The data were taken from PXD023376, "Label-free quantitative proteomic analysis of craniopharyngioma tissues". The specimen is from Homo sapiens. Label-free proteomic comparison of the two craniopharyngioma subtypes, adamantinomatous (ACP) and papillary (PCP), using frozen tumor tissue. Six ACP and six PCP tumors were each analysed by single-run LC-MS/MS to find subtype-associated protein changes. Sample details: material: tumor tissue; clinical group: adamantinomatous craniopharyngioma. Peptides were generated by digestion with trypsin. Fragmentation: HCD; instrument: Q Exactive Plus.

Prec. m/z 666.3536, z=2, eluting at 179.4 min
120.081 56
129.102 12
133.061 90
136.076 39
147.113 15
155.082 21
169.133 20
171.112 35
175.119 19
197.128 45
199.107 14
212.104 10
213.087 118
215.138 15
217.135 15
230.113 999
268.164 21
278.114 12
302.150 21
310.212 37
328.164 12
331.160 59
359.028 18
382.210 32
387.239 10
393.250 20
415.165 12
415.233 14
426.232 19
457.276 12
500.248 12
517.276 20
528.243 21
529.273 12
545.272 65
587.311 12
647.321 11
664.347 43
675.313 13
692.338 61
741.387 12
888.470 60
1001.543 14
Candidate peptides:
* FPGINYPVLTPN	99%
Mods: none
Molecular formula: C64H94N14O17
Error: +0.4 ppm
Share of listed intensity explained: 88%
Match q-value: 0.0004
Cleavage: one end was not made by the enzyme
Matched peaks: 230.113 y2 | 213.087 y2-NH3 | 133.061 y1 | 545.272 int. PGINY | 692.338 b6 | 331.160 y3 | 120.081 F immonium | 197.128 int. PV | 664.347 a6 | 136.076 Y immonium | 310.212 int. PVL | 171.112 int. GI | 382.210 int. PGIN | 268.164 int. PGI | 155.082 int. PG | 302.150 b3 | 169.133 int. PV-CO | 426.232 y4-H2O | 217.135 a2 | 215.138 int. LT | 415.233 b4 | 199.107 int. TP | 1001.543 b9 | 675.313 b6-NH3 | 529.273 b5 | 278.114 int. NY | 212.104 y2-H2O | 387.239 a4